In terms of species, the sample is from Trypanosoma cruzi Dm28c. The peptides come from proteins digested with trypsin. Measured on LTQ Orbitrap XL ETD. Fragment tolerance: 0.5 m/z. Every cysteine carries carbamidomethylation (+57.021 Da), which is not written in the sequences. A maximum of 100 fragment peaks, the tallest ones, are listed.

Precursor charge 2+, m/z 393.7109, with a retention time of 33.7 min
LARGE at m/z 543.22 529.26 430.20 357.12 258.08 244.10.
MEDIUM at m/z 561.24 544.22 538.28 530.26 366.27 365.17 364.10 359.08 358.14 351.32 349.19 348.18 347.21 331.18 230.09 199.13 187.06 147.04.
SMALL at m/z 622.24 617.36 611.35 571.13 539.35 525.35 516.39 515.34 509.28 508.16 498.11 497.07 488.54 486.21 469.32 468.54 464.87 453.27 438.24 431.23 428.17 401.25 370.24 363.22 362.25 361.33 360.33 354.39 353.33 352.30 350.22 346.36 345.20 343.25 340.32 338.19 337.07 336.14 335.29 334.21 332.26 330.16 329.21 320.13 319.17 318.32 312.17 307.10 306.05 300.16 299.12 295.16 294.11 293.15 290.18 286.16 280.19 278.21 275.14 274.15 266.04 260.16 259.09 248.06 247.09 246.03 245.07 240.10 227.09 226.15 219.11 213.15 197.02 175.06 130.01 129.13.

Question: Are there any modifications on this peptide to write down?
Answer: Negative.

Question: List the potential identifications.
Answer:
  AWVADPK (confidence 0.98)

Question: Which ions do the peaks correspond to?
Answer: 147.04 is y1 | 226.15 is y2-H2O | 230.09 is a2 | 240.10 is b2-H2O | 244.10 is y2 | 258.08 is b2 | 357.12 is b3 | 428.17 is b4 | 430.20 is y4 | 431.23 is y4 isotope | 529.26 is y5 | 530.26 is y5 isotope | 543.22 is b5 | 544.22 is b5 isotope

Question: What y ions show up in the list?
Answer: y1, y2, y4 and y5.

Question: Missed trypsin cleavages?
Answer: None were missed.

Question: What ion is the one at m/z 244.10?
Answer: Identity of m/z 244.10: y2 - the last 2 residues (PK), charge 1+.

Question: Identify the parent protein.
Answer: dolichyl-diphosphooligosaccharide--protein glycotransferase (TCDM_07896, V5BDM6), residues 763 to 769.